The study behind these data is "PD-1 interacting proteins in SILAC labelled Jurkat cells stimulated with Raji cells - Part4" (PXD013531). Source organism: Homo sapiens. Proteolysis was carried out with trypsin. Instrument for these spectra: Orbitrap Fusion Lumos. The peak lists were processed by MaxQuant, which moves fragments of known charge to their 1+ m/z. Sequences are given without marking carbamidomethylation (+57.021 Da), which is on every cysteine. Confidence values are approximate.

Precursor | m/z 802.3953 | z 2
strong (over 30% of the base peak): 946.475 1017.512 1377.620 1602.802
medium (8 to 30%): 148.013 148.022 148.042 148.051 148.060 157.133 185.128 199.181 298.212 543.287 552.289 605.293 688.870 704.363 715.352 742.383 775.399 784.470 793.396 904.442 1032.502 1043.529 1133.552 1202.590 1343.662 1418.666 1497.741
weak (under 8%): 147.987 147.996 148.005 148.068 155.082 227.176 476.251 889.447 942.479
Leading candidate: ILDETQEAVEYQR[Label:13C(6)15N(4)], secure
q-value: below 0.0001
Precursor neutral mass: 1602.776 Da
Peak annotations:
185.128  y1
199.181  a2
227.176  b2
476.251  y3
605.293  y4
704.363  y5
775.399  y6
793.396  parent-H2O++
904.442  y7
1032.502  y8
1133.552  y9
1377.620  y11